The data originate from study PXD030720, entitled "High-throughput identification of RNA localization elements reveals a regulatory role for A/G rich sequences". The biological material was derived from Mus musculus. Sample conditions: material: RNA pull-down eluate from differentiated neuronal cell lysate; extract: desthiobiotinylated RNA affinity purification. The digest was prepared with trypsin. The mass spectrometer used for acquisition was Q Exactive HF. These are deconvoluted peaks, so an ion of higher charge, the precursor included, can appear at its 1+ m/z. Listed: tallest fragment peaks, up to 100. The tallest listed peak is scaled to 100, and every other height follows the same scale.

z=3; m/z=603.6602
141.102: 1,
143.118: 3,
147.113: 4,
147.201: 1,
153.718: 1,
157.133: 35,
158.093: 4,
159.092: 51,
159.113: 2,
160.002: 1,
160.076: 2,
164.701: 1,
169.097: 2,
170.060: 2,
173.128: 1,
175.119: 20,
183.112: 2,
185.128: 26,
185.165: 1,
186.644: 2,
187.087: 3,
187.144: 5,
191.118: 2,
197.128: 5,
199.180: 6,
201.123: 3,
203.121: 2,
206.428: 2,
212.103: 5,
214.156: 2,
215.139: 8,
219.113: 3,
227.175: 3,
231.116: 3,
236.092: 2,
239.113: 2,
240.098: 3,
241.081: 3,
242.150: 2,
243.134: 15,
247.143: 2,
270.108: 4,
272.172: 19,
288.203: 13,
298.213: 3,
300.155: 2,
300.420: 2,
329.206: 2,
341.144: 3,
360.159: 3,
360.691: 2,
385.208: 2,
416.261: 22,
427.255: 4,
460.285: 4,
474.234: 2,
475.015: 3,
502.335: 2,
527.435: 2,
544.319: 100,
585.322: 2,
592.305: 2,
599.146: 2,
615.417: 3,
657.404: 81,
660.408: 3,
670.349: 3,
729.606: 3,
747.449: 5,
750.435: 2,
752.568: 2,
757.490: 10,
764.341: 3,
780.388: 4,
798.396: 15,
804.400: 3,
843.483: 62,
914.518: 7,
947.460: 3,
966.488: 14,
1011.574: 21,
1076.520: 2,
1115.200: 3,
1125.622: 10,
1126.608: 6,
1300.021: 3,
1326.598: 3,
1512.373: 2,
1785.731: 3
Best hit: AILEEQGGPAWLQQLR
P(correct): 0.99
Mods: none; Monoisotopic mass: 1807.9581 Da; Mass error: +0.4 ppm; Explained intensity: 75%; Bonds covered: 12 of 15; From protein: N-glycosylase/DNA lyase (Ogg1, O08760); Residues: 214-229; Organism: Mus musculus; Measured neutral mass: 1807.959 Da
Peaks accounted for: internal-PA-CO at 141.102, a2 at 157.133, y1-NH3 at 158.093, Imm-W at 159.092, internal-PA at 169.097, y1 at 175.119, b2 at 185.128, internal-IL-CO at 199.180, internal-GGP at 212.103, internal-LQ-CO at 214.156, internal-LE-CO at 215.139, internal-IL at 227.175, internal-LQ at 242.150, internal-LE at 243.134, y2 at 288.203, b3 at 298.213, y5^2+ at 329.206, y3 at 416.261, b4 at 427.255, y4 at 544.319, y5 at 657.404, b8-H2O at 780.388, b8 at 798.396, y6 at 843.483, y7 at 914.518, b10 at 966.488, y8 at 1011.574, y10 at 1125.622